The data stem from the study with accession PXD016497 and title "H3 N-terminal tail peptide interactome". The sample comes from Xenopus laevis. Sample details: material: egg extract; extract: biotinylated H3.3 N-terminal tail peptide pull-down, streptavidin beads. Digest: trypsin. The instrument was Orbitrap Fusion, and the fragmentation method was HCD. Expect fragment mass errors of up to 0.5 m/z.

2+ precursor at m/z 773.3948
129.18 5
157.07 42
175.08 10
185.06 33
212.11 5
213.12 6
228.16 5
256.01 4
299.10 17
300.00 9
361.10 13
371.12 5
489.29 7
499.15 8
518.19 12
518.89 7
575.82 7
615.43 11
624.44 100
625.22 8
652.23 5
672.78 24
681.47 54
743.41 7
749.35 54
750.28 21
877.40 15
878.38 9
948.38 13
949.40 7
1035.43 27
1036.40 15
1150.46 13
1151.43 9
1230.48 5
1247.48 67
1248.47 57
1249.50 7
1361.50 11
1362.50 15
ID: AINPDSAQPYKWR
Estimated confidence: 0.99
Competing matches: none in contention
Elemental formula: C70H104N20O20
Calculated monoisotopic mass: 1544.7736 Da
Precursor error: +1.0 ppm
Matched intensity: 87%
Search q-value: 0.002
Specificity: one end was not made by the enzyme
Marked peaks:
624.44 y10^2+
1247.48 y10
1248.47 y10 iso1
749.35 y5
681.47 y11^2+
157.07 a2
185.06 b2
1035.43 y8
672.78 y11-18^2+ or y11-17^2+
750.28 y5 iso1
299.10 b3
877.40 y6
1036.40 y8 iso1
361.10 y2
948.38 y7
1150.46 y9
518.19 y8^2+
1361.50 y11
615.43 y10-18^2+
175.08 y1
1151.43 y9 iso1
878.38 y6 iso1
949.40 y7 iso1
575.82 y9^2+
489.29 y3
1230.48 y10-17